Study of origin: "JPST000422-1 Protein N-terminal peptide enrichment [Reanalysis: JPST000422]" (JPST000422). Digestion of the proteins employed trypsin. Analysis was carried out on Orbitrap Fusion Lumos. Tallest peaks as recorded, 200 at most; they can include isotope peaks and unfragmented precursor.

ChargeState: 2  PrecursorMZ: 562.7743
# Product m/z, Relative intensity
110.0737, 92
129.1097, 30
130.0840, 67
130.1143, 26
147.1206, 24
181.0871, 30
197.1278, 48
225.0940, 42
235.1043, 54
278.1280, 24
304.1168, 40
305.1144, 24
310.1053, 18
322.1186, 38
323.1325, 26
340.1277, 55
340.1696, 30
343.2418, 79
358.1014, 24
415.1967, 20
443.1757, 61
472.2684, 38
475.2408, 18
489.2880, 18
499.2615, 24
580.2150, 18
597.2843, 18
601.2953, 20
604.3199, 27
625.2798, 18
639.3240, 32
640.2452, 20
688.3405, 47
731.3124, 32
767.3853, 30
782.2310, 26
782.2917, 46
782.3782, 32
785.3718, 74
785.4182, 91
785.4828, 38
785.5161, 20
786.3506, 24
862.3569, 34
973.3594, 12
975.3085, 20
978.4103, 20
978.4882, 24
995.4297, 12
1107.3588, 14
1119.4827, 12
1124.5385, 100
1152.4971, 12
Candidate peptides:
#1 DSHPSEEPVK (99%)
Modified residues: none
Chemical formula: C47H73N13O19
Matched intensity: 37%
Backbone bonds with an ion: 6 of 9
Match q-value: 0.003
Residues whose order the peaks leave open: D1-H3, P8-V9
Assignments:
* 343.2418 = y3
* 472.2684 = y4
* 601.2953 = y5
* 688.3405 = y6
* 785.4182 = y7
* 340.1277 = b3
* 782.2917 = b7
* 978.4103 = b9
* 130.0840 = y1-17
* 767.3853 = y7-18
* 322.1186 = b3-18
* 443.1757 = internal-PSEE
* 110.0737 = imm H